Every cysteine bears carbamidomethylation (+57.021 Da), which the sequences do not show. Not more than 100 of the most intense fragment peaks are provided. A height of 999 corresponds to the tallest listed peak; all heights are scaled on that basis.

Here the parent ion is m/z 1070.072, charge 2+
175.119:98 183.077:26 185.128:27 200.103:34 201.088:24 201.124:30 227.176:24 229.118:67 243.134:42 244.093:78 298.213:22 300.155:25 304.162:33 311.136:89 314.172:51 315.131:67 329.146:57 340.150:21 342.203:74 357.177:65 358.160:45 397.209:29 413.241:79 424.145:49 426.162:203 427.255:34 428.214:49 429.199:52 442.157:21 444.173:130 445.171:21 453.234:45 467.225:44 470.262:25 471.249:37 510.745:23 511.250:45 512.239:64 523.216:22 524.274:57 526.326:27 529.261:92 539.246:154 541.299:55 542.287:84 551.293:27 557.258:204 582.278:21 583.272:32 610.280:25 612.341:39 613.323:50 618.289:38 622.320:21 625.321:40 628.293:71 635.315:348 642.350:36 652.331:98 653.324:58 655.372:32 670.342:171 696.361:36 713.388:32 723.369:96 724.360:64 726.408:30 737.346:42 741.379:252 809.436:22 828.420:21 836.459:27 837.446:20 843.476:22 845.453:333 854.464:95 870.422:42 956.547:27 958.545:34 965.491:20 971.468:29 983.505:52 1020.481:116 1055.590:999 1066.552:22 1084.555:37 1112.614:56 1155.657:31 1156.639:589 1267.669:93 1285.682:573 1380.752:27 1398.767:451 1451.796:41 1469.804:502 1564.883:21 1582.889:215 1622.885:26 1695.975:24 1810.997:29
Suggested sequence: EAQDLLALETPLPLPAYER 0.99
Elemental formula: C97H155N23O31
Cleavages seen: 15 of 18
Organism: Photorhabdus laumondii
Precursor neutral mass: 2138.129 Da
Residues whose order the peaks leave open: E1-A2, P13-L14, P15-A16
Identified fragments: y1 = 175.119 | y2 = 304.162 | y3 = 467.225 | y5 = 635.315 | y7 = 845.453 | y8 = 958.545 | y9 = 1055.590 | y10 = 1156.639 | y11 = 1285.682 | y12 = 1398.767 | y13 = 1469.804 | y14 = 1582.889 | y15 = 1695.975 | y16 = 1810.997 | b2 = 201.088 | b3 = 329.146 | b4 = 444.173 | b5 = 557.258 | b6 = 670.342 | b7 = 741.379 | b8 = 854.464 | b9 = 983.505 | b10 = 1084.555 | y5-17 = 618.289 | y7-17 = 828.420 | y11-18 = 1267.669 | y12-18 = 1380.752 | y13-18 = 1451.796 | y14-18 = 1564.883 | b2-18 = 183.077 | b3-18 = 311.136 | b4-18 = 426.162 | b5-18 = 539.246 | b6-18 = 652.331 | b7-18 = 723.369 | b8-18 = 836.459 | b9-18 = 965.491 | b10-18 = 1066.552 | a5 = 529.261 | a6 = 642.350 | a7 = 713.388 | int LA = 185.128 | int AQ = 200.103 | int DL-28 = 201.124 | int LL = 227.176 | int DL = 229.118 | int LE = 243.134 | int QD = 244.093 | int LLA = 298.213 | int ALE = 314.172 | int AQD = 315.131 | int DLL = 342.203 | int QDL = 357.177 | int DLLA = 413.241 | int LALE = 427.255 | int AQDL = 428.214 | int QDLL = 470.262 | b4+i = 445.171 | b6-18+i = 653.324 | b7-18+i = 724.360

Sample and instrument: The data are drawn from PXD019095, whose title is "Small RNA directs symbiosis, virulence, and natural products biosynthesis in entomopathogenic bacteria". The sample originates from Photorhabdus laumondii. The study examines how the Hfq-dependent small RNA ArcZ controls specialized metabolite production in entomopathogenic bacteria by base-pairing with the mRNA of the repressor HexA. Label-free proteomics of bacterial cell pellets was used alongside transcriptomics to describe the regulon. Protease for the digest: trypsin. Run on Q Exactive.